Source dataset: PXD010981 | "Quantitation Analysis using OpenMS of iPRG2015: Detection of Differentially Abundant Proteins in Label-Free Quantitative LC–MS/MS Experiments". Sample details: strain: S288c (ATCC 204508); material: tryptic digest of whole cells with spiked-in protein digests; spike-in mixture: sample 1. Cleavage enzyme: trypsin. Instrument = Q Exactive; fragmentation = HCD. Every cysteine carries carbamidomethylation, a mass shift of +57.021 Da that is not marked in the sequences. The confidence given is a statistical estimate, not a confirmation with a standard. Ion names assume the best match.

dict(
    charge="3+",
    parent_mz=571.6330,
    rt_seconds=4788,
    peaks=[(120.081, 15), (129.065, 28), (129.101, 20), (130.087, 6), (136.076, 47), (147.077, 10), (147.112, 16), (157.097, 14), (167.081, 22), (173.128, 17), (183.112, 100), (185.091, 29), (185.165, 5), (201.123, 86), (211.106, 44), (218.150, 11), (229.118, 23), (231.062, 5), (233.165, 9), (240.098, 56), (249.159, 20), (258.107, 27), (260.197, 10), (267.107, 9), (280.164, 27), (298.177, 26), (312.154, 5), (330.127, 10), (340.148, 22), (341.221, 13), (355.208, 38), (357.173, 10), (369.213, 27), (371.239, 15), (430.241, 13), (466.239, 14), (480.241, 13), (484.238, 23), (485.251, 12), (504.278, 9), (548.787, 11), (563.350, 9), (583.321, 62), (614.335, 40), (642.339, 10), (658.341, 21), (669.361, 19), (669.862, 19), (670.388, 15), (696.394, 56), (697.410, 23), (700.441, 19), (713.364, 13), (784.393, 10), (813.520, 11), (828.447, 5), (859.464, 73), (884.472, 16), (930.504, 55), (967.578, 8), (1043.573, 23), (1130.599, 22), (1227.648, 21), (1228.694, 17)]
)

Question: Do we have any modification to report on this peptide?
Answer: The answer is no.

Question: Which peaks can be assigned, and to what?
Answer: 147.112 [y1 +K], 218.150 [y2 +A], 355.208 [y3 +H], 583.321 [y5 +VE], 696.394 [y6 +L], 859.464 [y7 +Y], 430.241 [y7^2], 930.504 [y8 +A], 1043.573 [y9 +L], 1130.599 [y10 +S], 614.335 [y11^2 +P], 229.118 [b2 +EV], 129.101 [y1-H2O], 130.087 [y1-NH3], 466.239 [y4-H2O], 669.361 [y12-H2O^2], 669.862 [y12-NH3^2], 211.106 [b2-H2O], 340.148 [b3-H2O], 201.123 [a2], 157.097 [PS-CO internal], 167.081 [PS-H2O internal], 185.091 [PS internal], 240.098 [EQ-H2O internal], 258.107 [EQ internal], 267.107 [EH internal], 280.164 [PSL-H2O internal], 298.177 [PSL internal], 357.173 [VEQ internal], 369.213 [PSLA internal], 136.076 [immonium Y]

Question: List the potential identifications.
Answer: EVEQPSLAYLVEHAK (prob. 0.99)